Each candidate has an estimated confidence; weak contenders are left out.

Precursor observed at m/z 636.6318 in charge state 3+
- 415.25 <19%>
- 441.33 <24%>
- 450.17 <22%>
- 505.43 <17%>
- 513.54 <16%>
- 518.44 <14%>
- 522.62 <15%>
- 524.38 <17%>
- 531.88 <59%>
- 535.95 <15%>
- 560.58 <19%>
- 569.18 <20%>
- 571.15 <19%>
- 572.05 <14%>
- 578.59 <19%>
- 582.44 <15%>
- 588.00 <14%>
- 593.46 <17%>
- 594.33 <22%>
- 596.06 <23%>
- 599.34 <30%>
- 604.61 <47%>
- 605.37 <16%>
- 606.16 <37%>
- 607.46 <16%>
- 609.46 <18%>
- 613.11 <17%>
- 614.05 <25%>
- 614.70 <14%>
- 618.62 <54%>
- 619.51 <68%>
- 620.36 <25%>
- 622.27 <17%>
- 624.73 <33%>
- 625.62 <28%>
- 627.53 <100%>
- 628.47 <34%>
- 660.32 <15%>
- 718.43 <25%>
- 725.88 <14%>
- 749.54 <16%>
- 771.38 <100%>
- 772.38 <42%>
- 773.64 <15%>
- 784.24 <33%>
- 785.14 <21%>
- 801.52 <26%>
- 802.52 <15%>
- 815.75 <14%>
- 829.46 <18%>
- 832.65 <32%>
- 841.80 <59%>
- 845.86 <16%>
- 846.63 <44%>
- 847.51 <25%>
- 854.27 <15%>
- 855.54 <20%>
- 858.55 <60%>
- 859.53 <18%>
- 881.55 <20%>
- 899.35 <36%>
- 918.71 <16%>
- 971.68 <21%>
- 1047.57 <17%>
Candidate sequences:
  LINFTEQYQN[+0.9840]GM[+15.9949]TGFK | very likely, 95%
PTMs: deamidation on N10 and oxidation on M12; Formula: C85H126N20O28S; Mass error: -1.9 ppm; Bond coverage: 9 of 15; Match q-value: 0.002; Order taken from the database: F4-T5, N10-G11, M12-F15
Fragment matches:
| m/z | ion |
|---|---|
| 450.17 | y8^2+ |
| 505.43 | b8^2+ |
| 531.88 | y9^2+ |
| 596.06 | y10^2+ |
| 599.34 | y5 |
| 660.32 | y11^2+ |
| 718.43 | b6 |
| 771.38 | y7 |
| 772.38 | y7 iso1 |
| 784.24 | y13^2+ |
| 829.46 | b7-NH3 |
| 841.80 | y14^2+ |
| 881.55 | b15^2+ |
| 899.35 | y8 |

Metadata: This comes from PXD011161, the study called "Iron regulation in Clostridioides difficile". Species of origin: Clostridioides difficile 050-P50-2011. The study examines how Clostridioides difficile adapts to iron limitation and what role the ferric uptake regulator Fur plays, using transcriptomics, proteomics and metabolomics. Wild type and a fur mutant were grown in minimal medium with low (0.2 µM) or high (15 µM) iron and harvested in exponential phase. Digestion enzyme: trypsin. Spectra were acquired by CID fragmentation; the instrument was LTQ Orbitrap Elite. Fragment masses are of low resolution, good to about 0.5 m/z.